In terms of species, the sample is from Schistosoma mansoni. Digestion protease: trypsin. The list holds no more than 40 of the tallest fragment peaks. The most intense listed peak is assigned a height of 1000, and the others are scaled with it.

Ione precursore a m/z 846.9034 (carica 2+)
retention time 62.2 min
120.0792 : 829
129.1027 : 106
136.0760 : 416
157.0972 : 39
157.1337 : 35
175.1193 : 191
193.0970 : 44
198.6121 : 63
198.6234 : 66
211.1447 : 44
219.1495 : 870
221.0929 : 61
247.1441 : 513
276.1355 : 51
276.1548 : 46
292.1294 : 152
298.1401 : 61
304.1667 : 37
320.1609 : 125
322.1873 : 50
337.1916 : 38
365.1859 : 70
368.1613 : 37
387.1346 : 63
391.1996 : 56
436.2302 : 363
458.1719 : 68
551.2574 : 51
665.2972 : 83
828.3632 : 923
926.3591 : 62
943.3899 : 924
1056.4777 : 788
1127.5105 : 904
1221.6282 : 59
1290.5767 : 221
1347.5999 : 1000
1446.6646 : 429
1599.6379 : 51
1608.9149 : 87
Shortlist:
1. FVVGYALDYNDNFR [0.99]
Mods: none
Precursor error: -1.3 ppm
Bond coverage: 12 of 13
Observed mass: 1691.792 Da
What each peak is: 120.08 = imm F | 129.10 = int. VG-CO | 136.08 = imm Y | 157.10 = int. VG | 175.12 = y1+ | 193.10 = int. GY-CO | 219.15 = a2+ | 221.09 = int. GY | 247.14 = b2+ | 292.13 = int. GYA | 320.16 = int. VGY | 322.19 = y2+ | 391.20 = int. VGYA | 436.23 = y3+ | 551.26 = y4+ | 665.30 = y5+ | 828.36 = y6+ | 926.36 = y7-NH3+ | 943.39 = y7+ | 1056.48 = y8+ | 1127.51 = y9+ | 1290.58 = y10+ | 1347.60 = y11+ | 1446.66 = y12+